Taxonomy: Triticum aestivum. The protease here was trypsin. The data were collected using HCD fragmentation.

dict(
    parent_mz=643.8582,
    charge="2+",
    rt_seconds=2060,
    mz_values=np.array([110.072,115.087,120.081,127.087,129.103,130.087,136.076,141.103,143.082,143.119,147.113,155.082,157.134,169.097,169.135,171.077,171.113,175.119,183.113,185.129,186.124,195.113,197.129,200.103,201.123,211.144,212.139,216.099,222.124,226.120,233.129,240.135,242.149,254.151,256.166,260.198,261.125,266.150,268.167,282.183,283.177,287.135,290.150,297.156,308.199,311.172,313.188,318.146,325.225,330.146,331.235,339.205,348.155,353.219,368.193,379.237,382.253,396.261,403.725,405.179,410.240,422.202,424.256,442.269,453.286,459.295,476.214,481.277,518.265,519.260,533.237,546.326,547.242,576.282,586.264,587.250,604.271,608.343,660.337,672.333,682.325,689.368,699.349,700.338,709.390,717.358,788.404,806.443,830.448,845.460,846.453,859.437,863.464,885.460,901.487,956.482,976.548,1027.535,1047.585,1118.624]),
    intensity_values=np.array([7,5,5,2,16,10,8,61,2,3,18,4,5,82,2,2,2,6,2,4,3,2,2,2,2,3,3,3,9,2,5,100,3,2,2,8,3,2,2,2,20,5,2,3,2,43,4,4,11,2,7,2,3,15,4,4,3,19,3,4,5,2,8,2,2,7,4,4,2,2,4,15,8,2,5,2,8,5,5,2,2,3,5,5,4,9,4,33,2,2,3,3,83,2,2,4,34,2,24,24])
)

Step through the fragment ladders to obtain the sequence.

The precursor at m/z 643.8582 with charge 2+ has a neutral mass of 1285.702 Da.

y ladder as read from the C-terminus, with water plus a proton (19.018) as the base:
y1 147.113: +128.095 = K
y2 260.198: +113.085 = L/I
y3 331.235: +71.037 = A
y4 459.295: +128.060 = Q
y5 546.326: +87.031 = S
y6 709.390: +163.064 = Y
y7 806.443: +97.053 = P
y8 863.464: +57.021 = G
y9 976.548: +113.084 = L/I
y10 1047.585: +71.037 = A
y11 1118.624: +71.039 = A
Spacing between the final y ion and MH+: 168.09 = maybe A + P; order not shown

b series, N-terminal residue first, counted from a proton (1.007):
b2 169.097: +168.090 = maybe A + P; order not shown
b3 240.135: +71.038 = A
b4 311.172: +71.037 = A
b5 424.256: +113.084 = L/I
b6 481.277: +57.021 = G
b ion 956.482: +475.205 = a stretch that the mass alone does not identify
From the last b ion to the whole peptide (MH+, less water): 312.22 = a mass that would fit R + R

The steps fix {168.090}AALGPYSQALK, where a mass stands for residues that they leave open. L = Leu or Ile.

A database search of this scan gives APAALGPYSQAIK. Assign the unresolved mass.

168.090 = AP (calculated 168.090)
The peptide's calculated mass is 1285.703 Da.

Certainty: 99%
Identified fragments:
240.135 → b3
863.464 → y8
169.097 → b2
141.103 → a2
311.172 → b4
976.548 → y9
806.443 → y7
1118.624 → y11
1047.585 → y10
283.177 → a4
396.261 → a5
147.113 → y1
129.103 → y1-H2O
353.219 → internal PAAL
546.326 → y5
130.087 → y1-NH3
222.124 → b3-H2O
136.076 → imm. Y
424.256 → b5
260.198 → y2
331.235 → y3
459.295 → y4
410.240 → internal PAALG
608.343 → y12²⁺
287.135 → internal SQA
115.087 → internal AA-CO
660.337 → internal PYSQAI
233.129 → internal PY-CO
157.134 → internal AL-CO
476.214 → internal PYSQ
318.146 → internal GPY
481.277 → b6
155.082 → internal GP
405.179 → internal GPYS
185.129 → internal AL
956.482 → b10
709.390 → y6
313.188 → internal QAI
403.725 → y7²⁺
212.139 → a3
216.099 → internal SQ
348.155 → internal PYS
261.125 → internal PY
143.119 → internal LG-CO
242.149 → internal ALG
127.087 → internal GP-CO
256.166 → internal AAL
453.286 → a6
143.082 → internal AA
442.269 → y4-NH3
845.460 → y8-H2O
268.167 → internal LGP
200.103 → internal QA
330.146 → internal PYS-H2O
339.205 → internal ALGP
171.113 → internal LG